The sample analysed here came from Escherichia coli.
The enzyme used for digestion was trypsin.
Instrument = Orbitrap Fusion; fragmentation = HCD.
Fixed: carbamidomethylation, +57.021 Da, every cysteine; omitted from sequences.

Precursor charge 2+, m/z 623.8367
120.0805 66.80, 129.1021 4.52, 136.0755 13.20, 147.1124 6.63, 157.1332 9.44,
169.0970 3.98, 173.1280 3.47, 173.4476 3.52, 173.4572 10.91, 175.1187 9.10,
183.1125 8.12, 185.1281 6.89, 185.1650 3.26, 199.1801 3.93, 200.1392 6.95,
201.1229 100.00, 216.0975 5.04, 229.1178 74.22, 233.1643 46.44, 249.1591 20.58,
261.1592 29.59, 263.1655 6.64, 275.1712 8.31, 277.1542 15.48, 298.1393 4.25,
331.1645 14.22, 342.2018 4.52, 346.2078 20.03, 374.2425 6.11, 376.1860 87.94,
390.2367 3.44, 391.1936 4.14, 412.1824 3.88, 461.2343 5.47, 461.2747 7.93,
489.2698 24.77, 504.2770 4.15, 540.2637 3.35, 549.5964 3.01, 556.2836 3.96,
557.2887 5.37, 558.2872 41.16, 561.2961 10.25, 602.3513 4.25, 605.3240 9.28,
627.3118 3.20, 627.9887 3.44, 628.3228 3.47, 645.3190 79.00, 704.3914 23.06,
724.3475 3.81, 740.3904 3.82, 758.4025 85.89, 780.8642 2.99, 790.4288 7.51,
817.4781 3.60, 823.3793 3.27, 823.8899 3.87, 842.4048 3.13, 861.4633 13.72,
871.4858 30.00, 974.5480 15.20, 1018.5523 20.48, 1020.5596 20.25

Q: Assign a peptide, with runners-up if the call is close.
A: DIFLLSPDAGAK, 99%

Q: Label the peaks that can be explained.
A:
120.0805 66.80 Imm-F, 129.1021 4.52 y1-H2O, 136.0755 13.20 unassigned, 147.1124 6.63 y1, 157.1332 9.44 unassigned,
169.0970 3.98 unassigned, 173.1280 3.47 unassigned, 173.4476 3.52 unassigned, 173.4572 10.91 unassigned, 175.1187 9.10 unassigned,
183.1125 8.12 unassigned, 185.1281 6.89 unassigned, 185.1650 3.26 unassigned, 199.1801 3.93 unassigned, 200.1392 6.95 y2-H2O,
201.1229 100.00 a2, 216.0975 5.04 unassigned, 229.1178 74.22 b2, 233.1643 46.44 internal IF-CO, 249.1591 20.58 unassigned,
261.1592 29.59 internal IF, 263.1655 6.64 unassigned, 275.1712 8.31 y3, 277.1542 15.48 unassigned, 298.1393 4.25 unassigned,
331.1645 14.22 unassigned, 342.2018 4.52 unassigned, 346.2078 20.03 y4, 374.2425 6.11 internal IFL, 376.1860 87.94 b3,
390.2367 3.44 unassigned, 391.1936 4.14 unassigned, 412.1824 3.88 internal PDAGA, 461.2343 5.47 y5, 461.2747 7.93 a4,
489.2698 24.77 b4, 504.2770 4.15 unassigned, 540.2637 3.35 unassigned, 549.5964 3.01 unassigned, 556.2836 3.96 unassigned,
557.2887 5.37 unassigned, 558.2872 41.16 y6, 561.2961 10.25 unassigned, 602.3513 4.25 b5, 605.3240 9.28 unassigned,
627.3118 3.20 y7-H2O, 627.9887 3.44 unassigned, 628.3228 3.47 unassigned, 645.3190 79.00 y7, 704.3914 23.06 unassigned,
724.3475 3.81 unassigned, 740.3904 3.82 y8-H2O, 758.4025 85.89 y8, 780.8642 2.99 unassigned, 790.4288 7.51 unassigned,
817.4781 3.60 unassigned, 823.3793 3.27 unassigned, 823.8899 3.87 unassigned, 842.4048 3.13 unassigned, 861.4633 13.72 unassigned,
871.4858 30.00 y9, 974.5480 15.20 unassigned, 1018.5523 20.48 y10, 1020.5596 20.25 unassigned

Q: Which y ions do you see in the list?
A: y1, y3, y4, y5, y6, y7, y8, y9 and y10.

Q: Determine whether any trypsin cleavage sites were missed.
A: It has none.

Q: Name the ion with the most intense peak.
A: m/z 201.1229 represents a2, namely the first 2 residues (DI), charge 1+, minus CO.

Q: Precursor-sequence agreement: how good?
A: Referenced to the computed m/z of 623.8375, the error is -1.3 ppm.